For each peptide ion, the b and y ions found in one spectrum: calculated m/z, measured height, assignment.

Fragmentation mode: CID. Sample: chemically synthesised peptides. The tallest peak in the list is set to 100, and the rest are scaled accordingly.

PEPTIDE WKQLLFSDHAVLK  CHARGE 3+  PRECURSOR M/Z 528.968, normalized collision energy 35
158.094, 2 <b2++>
260.197, 8 <y2>
284.184, 11 <y5++>
315.182, 12 <b2>
335.208, 2 <b5++>
341.698, 3 <y6++>
359.265, 3 <y3>
385.214, 18 <y7++>
408.742, 3 <b6++>
430.302, 6 <y4>
443.240, 25 <b3>
452.258, 2 <b7++>
458.748, 37 <y8++>
509.771, 3 <b8++>
515.290, 14 <y9++>
556.324, 6 <b4>
567.361, 10 <y5>
571.832, 19 <y10++>
578.301, 6 <b9++>
613.819, 9 <b10++>
635.861, 100 <y11++>
663.354, 14 <b11++>
669.408, 14 <b5>
682.388, 11 <y6>
699.909, 40 <y12++>
719.896, 50 <b12++>
769.420, 26 <y7>
816.477, 5 <b6>
903.509, 1 <b7>
916.489, 18 <y8>
1018.536, 3 <b8>
1029.573, 6 <y9>

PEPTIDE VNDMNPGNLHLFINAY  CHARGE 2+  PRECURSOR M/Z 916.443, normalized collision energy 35
329.146, 10 <b3>
367.161, 10 <y3>
460.186, 5 <b4>
480.245, 6 <y4>
495.774, 2 <y8++>
546.748, 3 <b10++>
552.795, 2 <y9++>
574.229, 26 <b5>
581.306, 3 <y10++>
627.314, 5 <y5>
629.833, 4 <y11++>
671.282, 2 <b6>
676.824, 3 <b12++>
686.854, 3 <y12++>
728.303, 4 <b7>
733.366, 8 <b13++>
740.398, 6 <y6>
752.374, 10 <y13++>
790.388, 34 <b14++>
809.888, 13 <y14++>
825.906, 94 <b15++>
842.346, 15 <b8>
866.909, 16 <y15++>
877.457, 26 <y7>
955.430, 7 <b9>
990.541, 10 <y8>
1092.489, 7 <b10>
1104.584, 6 <y9>
1161.605, 7 <y10>
1205.573, 8 <b11>
1258.658, 100 <y11>
1352.642, 21 <b12>
1372.701, 20 <y12>
1465.726, 29 <b13>
1503.741, 2 <y13>
1579.769, 2 <b14>
1618.768, 2 <y14>

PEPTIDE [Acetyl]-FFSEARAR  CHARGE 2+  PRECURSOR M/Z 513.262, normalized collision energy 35
175.119, 38 <y1>
237.151, 87 <y4++>
246.156, 27 <y2>
301.672, 8 <y5++>
337.155, 51 <b2>
345.188, 33 <y6++>
390.687, 1 <b6++>
402.257, 10 <y3>
418.722, 100 <y7++>
424.187, 11 <b3>
426.206, 3 <b7++>
473.294, 42 <y4>
553.229, 3 <b4>
602.337, 17 <y5>
624.266, 3 <b5>
689.369, 37 <y6>
780.367, 51 <b6>
836.437, 8 <y7>
851.405, 63 <b7>

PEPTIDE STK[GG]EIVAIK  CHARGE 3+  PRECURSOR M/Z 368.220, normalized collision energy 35
147.113, 7 <y1>
166.121, 2 <y3++>
189.087, 11 <b2>
216.116, 26 <b3++>
260.197, 12 <y2>
272.197, 20 <y5++>
280.637, 12 <b4++>
331.234, 85 <y3>
336.718, 4 <y6++>
337.179, 28 <b5++>
386.714, 29 <b6++>
422.232, 8 <b7++>
430.302, 100 <y4>
431.225, 25 <b3>
457.787, 40 <y7++>
478.774, 3 <b8++>
508.311, 4 <y8++>
543.386, 14 <y5>
560.267, 15 <b4>
672.429, 5 <y6>
673.352, 18 <b5>

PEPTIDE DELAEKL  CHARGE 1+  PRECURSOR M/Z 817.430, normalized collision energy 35
245.077, 13 <b2>
260.197, 14 <y2>
358.161, 40 <b3>
389.239, 15 <y3>
429.198, 36 <b4>
460.277, 18 <y4>
558.241, 89 <b5>
573.361, 76 <y5>
686.336, 100 <b6>
702.403, 46 <y6>

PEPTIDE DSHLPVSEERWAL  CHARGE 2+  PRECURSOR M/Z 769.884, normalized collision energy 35
340.125, 21 <b3>
453.209, 23 <b4>
545.319, 4 <y4>
575.778, 1 <b10++>
600.325, 3 <y10++>
649.330, 6 <b6>
668.854, 21 <y11++>
674.362, 5 <y5>
704.336, 34 <b12++>
712.370, 26 <y12++>
736.362, 3 <b7>
803.405, 3 <y6>
865.405, 3 <b8>
890.437, 7 <y7>
989.505, 3 <y8>
994.448, 2 <b9>
1086.558, 100 <y9>
1150.549, 2 <b10>
1199.642, 8 <y10>

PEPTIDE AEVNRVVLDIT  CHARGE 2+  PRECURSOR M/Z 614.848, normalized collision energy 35
201.087, 4 <b2>
233.150, 3 <y2>
348.177, 5 <y3>
441.264, 4 <b8++>
461.261, 10 <y4>
498.777, 22 <b9++>
514.809, 2 <y9++>
555.319, 100 <b10++>
560.329, 4 <y5>
570.299, 10 <b5>
579.330, 6 <y10++>
659.397, 1 <y6>
669.368, 4 <b6>
768.436, 16 <b7>
815.499, 1 <y7>
881.520, 18 <b8>
996.547, 19 <b9>
1028.610, 1 <y9>
1109.631, 2 <b10>

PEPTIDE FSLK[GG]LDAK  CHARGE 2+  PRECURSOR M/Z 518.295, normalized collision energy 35
147.113, 2 <y1>
218.150, 57 <y2>
223.634, 2 <y4++>
235.108, 19 <b2>
295.668, 1 <b4++>
333.177, 28 <y3>
344.703, 5 <y5++>
348.192, 4 <b3>
401.245, 100 <y6++>
409.724, 4 <b6++>
445.243, 35 <b7++>
446.261, 60 <y4>
590.330, 44 <b4>
688.399, 59 <y5>
703.414, 27 <b5>
801.483, 65 <y6>
818.441, 74 <b6>
888.515, 26 <y7>
889.478, 33 <b7>

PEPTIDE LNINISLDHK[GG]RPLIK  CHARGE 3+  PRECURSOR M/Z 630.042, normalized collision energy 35
228.134, 14 <b2>
341.218, 3 <b3>
455.261, 3 <b4>
470.334, 2 <y4>
503.319, 9 <y7++>
560.833, 3 <y8++>
568.345, 5 <b5>
617.375, 11 <y9++>
660.891, 29 <y10++>
709.897, 3 <b11++>
717.433, 16 <y11++>
758.423, 2 <b12++>
768.461, 1 <b7>
774.454, 36 <y12++>
814.965, 2 <b13++>
830.996, 100 <y13++>
871.507, 9 <b14++>
883.488, 1 <b8>
888.018, 14 <y14++>
1005.632, 2 <y7>

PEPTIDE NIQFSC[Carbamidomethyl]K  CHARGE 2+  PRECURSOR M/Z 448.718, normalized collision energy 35
147.113, 1 <y1>
228.134, 25 <b2>
307.143, 2 <y2>
335.155, 3 <y5++>
356.193, 11 <b3>
391.697, 9 <y6++>
394.175, 8 <y3>
503.261, 4 <b4>
541.244, 27 <y4>
669.302, 100 <y5>
750.324, 1 <b6>